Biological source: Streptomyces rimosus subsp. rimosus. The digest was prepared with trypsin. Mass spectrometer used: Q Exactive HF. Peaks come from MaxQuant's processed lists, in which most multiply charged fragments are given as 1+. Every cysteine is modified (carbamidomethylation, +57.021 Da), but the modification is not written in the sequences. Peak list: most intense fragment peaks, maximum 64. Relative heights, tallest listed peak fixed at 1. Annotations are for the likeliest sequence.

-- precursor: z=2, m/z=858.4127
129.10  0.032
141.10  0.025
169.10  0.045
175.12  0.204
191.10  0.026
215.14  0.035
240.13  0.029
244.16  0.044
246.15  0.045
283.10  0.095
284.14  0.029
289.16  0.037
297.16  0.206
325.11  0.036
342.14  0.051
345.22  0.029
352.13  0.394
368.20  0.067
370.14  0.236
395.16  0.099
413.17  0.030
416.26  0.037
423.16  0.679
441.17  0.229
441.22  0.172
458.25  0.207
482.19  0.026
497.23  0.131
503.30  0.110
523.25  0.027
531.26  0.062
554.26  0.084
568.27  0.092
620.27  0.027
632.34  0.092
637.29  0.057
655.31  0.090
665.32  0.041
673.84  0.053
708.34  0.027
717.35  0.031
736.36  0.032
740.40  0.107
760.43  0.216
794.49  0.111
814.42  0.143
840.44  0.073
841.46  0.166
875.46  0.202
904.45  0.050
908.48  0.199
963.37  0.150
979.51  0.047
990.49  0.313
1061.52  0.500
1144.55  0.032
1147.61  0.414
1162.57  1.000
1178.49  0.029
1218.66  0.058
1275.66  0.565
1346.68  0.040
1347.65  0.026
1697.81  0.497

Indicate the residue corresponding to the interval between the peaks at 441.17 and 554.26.
For a gap of 113.09, the match is leucine or isoleucine (L/I), with residue mass 113.08.

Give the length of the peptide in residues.
17 residues long.

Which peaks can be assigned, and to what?
175.12 (y(1)); 215.14 (int(LT)); 246.15 (y(2)); 283.10 (b(3)); 342.14 (a(4)); 345.22 (y(3)); 352.13 (b(4)-H2O); 370.14 (b(4)); 416.26 (y(4)); 423.16 (b(5)-H2O); 441.17 (b(5)); 503.30 (y(5)); 531.26 (y(10)(2+)); 554.26 (b(6)); 632.34 (y(6)); 637.29 (b(7)-H2O); 655.31 (b(7)); 673.84 (y(13)(2+)); 708.34 (b(8)-H2O); 760.43 (y(7)); 875.46 (y(8)); 990.49 (y(9)); 1061.52 (y(10)); 1144.55 (y(11)-H2O); 1162.57 (y(11)); 1275.66 (y(12)); 1346.68 (y(13))

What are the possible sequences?
(pyro)-QGNSALTADDKESAVAR
Conf.: almost certain, 99%

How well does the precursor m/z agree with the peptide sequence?
The computed m/z is 858.4134; the error is therefore -0.8 ppm.